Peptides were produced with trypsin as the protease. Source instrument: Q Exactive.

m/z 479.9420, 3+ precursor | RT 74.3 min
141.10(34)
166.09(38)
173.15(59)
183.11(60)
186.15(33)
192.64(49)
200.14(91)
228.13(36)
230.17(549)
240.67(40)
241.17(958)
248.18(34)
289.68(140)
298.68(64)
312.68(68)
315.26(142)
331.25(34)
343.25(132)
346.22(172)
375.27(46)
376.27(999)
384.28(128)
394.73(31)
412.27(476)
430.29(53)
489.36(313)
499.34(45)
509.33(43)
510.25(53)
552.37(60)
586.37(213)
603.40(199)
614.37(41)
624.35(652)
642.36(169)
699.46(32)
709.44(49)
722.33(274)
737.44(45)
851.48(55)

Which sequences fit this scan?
{"[TMT6plex]-IS[Phospho]PDLNIK[TMT6plex]": "99%"}

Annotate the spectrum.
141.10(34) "none"
166.09(38) "none"
173.15(59) "none"
183.11(60) "none"
186.15(33) "none"
192.64(49) "none"
200.14(91) "int LN-CO"
228.13(36) "int LN"
230.17(549) "whole tag"
240.67(40) "none"
241.17(958) "none"
248.18(34) "none"
289.68(140) "none"
298.68(64) "none"
312.68(68) "none"
315.26(142) "a1"
331.25(34) "none"
343.25(132) "b1"
346.22(172) "none"
375.27(46) "none"
376.27(999) "y1"
384.28(128) "none"
394.73(31) "none"
412.27(476) "b2-H3PO4"
430.29(53) "none"
489.36(313) "y2"
499.34(45) "none"
509.33(43) "b3-H3PO4"
510.25(53) "b2"
552.37(60) "none"
586.37(213) "y3-NH3"
603.40(199) "y3"
614.37(41) "none"
624.35(652) "b4-H3PO4"
642.36(169) "none"
699.46(32) "y4-NH3"
709.44(49) "none"
722.33(274) "b4"
737.44(45) "b5-H3PO4"
851.48(55) "b6-H3PO4"

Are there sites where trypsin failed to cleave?
No missed sites.

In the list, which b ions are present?
b1, b2 and b4.

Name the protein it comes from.
Cell division cycle-associated protein 2 (CDCA2, Q69YH5), residues 755 to 762.

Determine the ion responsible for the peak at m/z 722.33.
m/z 722.33 corresponds to b4, i.e. the first 4 residues (ISPD), charge 1+.